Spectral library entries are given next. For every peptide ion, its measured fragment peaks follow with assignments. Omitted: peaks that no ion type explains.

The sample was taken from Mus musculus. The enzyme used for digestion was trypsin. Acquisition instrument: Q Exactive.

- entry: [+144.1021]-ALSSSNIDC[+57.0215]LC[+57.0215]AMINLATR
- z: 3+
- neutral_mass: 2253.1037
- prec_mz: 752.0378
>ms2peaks
    104.0530 , 8 [imm M]
    133.0430 , 33 [imm C(cam)]
    145.1090 , 10 [tag ion]
    175.1190 , 34 [y1]
    200.1400 , 6 [internal-NI-CO]
    204.0800 , 10 [internal-C[+57.0215]A-CO]
    216.1460 , 12 [b1]
    228.1340 , 16 [internal-NI]
    229.1180 , 7 [internal-ID]
    232.0750 , 11 [internal-C[+57.0215]A]
    246.1270 , 11 [internal-C[+57.0215]L-CO]
    259.1400 , 7 [y2-NH3]
    274.1220 , 6 [internal-C[+57.0215]L]
    276.0650 , 11 [internal-DC[+57.0215]]
    276.1660 , 16 [y2]
    329.2310 , 22 [b2]
    347.2040 , 18 [y3]
    359.1740 , 9 [internal-MIN]
    363.1150 , 15 [internal-C[+57.0215]AM]
    398.2520 , 15 [b3-H2O]
    416.2630 , 20 [b3]
    460.2880 , 13 [y4]
    485.2850 , 18 [b4-H2O]
    503.2950 , 16 [b4]
    572.3170 , 25 [b5-H2O]
    574.3310 , 42 [y5]
    590.3280 , 14 [b5]
    676.3730 , 10 [a6]
    686.3590 , 28 [b6-H2O]
    687.4160 , 46 [y6]
    704.3700 , 100 [b6]
    817.4550 , 32 [b7]
    818.4560 , 62 [y7]
    889.4930 , 65 [y8]
    932.4810 , 46 [b8]
    1049.5229 , 73 [y9]
    1092.5090 , 15 [b9]
    1162.6071 , 17 [y10]
    1322.6379 , 8 [y11]
Estimated probability: 0.99

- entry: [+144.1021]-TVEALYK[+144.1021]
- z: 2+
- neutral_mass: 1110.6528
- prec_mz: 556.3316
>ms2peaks
    136.0760 , 8 [imm Y]
    145.1080 , 31 [tag ion]
    201.0870 , 5 [internal-EA]
    201.1240 , 10 [internal-VE-CO]
    218.1620 , 37 [a1]
    229.1180 , 6 [internal-VE]
    246.1570 , 47 [b1]
    291.2150 , 91 [y1]
    300.1550 , 10 [internal-VEA]
    314.1710 , 3 [internal-EAL]
    317.2310 , 6 [a2]
    327.2150 , 2 [b2-H2O]
    345.2250 , 16 [b2]
    446.2730 , 9 [a3]
    454.2780 , 100 [y2]
    474.2680 , 39 [b3]
    517.3120 , 3 [a4]
    527.2950 , 3 [b4-H2O]
    545.3060 , 48 [b4]
    547.3300 , 6 [parent-H2O++]
    567.3630 , 39 [y3]
    630.3960 , 3 [a5]
    638.4010 , 47 [y4]
    658.3910 , 15 [b5]
    749.4330 , 11 [y5-H2O]
    767.4430 , 34 [y5]
    866.5120 , 28 [y6]
Estimated probability: 0.99

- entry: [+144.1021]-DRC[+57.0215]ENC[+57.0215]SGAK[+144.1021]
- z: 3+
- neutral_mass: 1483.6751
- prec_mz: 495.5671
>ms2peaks
    102.0550 , 12 [imm E]
    133.0430 , 21 [imm C(cam)]
    145.1090 , 33 [tag ion]
    232.1410 , 9 [a1]
    260.1350 , 28 [b1]
    280.1200 , 40 [b3-NH3++]
    288.6370 , 15 [b3++]
    291.2140 , 100 [y1]
    305.0910 , 10 [internal-C[+57.0215]SG]
    353.1580 , 70 [b4++]
    362.2520 , 37 [y2]
    399.2100 , 10 [b2-NH3]
    416.2360 , 13 [b2]
    419.2730 , 66 [y3]
    488.2930 , 8 [y4-H2O]
    506.3050 , 68 [y4]
    559.2400 , 22 [b3-NH3]
    649.3150 , 11 [y5-NH3]
    666.3370 , 65 [y5]
    677.3170 , 10 [a4]
    688.2830 , 17 [b4-NH3]
    705.3120 , 12 [b4]
Estimated probability: 0.99

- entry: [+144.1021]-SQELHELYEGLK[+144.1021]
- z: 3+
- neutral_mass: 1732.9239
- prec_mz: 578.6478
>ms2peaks
    102.0550 , 4 [imm E]
    110.0710 , 79 [imm H]
    136.0760 , 17 [imm Y]
    145.1090 , 16 [tag ion]
    232.1410 , 6 [b1]
    267.1090 , 6 [internal-HE]
    291.2150 , 77 [y1]
    293.1130 , 5 [internal-YE]
    350.1340 , 5 [internal-YEG]
    360.2000 , 8 [b2]
    362.1830 , 4 [internal-ELH-H2O]
    370.1960 , 82 [b5++]
    380.1920 , 5 [internal-ELH]
    404.2990 , 16 [y2]
    434.7180 , 78 [b6++]
    461.2480 , 7 [a3]
    461.3210 , 59 [y3]
    489.2430 , 71 [b3]
    491.2600 , 15 [b7++]
    572.3540 , 19 [y4-H2O]
    574.3320 , 12 [a4]
    590.3630 , 32 [y4]
    602.3270 , 100 [b4]
    711.3910 , 5 [a5]
    739.3870 , 10 [b5]
    753.4270 , 37 [y5]
    866.5120 , 18 [y6]
    868.4300 , 6 [b6]
    995.5540 , 9 [y7]
Estimated probability: 0.99

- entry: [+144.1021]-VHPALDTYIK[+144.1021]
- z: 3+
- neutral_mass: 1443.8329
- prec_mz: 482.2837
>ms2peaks
    110.0710 , 34 [imm H]
    136.0760 , 75 [imm Y]
    145.1080 , 21 [tag ion]
    239.6480 , 6 [b3++]
    275.1670 , 10 [b4++]
    291.2150 , 100 [y1]
    381.2370 , 25 [b2]
    404.2990 , 30 [y2]
    549.3260 , 8 [b4]
Estimated probability: 0.99

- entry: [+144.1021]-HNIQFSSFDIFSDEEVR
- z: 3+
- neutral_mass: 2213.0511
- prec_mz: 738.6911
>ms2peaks
    101.0710 , 7 [imm Q]
    110.0710 , 12 [imm H]
    120.0810 , 100 [imm F]
    145.1090 , 19 [tag ion]
    158.0930 , 7 [y1-NH3]
    175.0710 , 6 [internal-SS]
    175.1190 , 35 [y1]
    207.1130 , 17 [internal-FS-CO]
    217.0970 , 5 [internal-FS-H2O]
    235.1070 , 13 [internal-FS]
    257.1610 , 6 [y2-NH3]
    259.0920 , 5 [internal-EE]
    263.1020 , 10 [internal-FD]
    274.1870 , 35 [y2]
    282.1680 , 9 [b1]
    319.1800 , 32 [b4++]
    350.1340 , 16 [internal-SFD]
    392.7150 , 6 [b5++]
    396.2110 , 31 [b2]
    403.2290 , 7 [y3]
    427.2250 , 12 [b6-H2O++]
    437.1670 , 5 [internal-SSFD]
    461.1500 , 7 [internal-SDEE]
    481.3020 , 11 [a3]
    509.2950 , 43 [b3]
    532.2730 , 38 [y4]
    609.3600 , 7 [a4]
    637.3550 , 60 [b4]
    647.3050 , 16 [y5]
    734.3320 , 48 [y6]
    784.4240 , 19 [b5]
    853.4410 , 9 [b6-H2O]
    881.4000 , 66 [y7]
    940.4740 , 8 [b7-H2O]
    994.4860 , 21 [y8]
    1109.5129 , 19 [y9]
    1220.5840 , 9 [b9]
    1256.5861 , 6 [y10]
Estimated probability: 0.99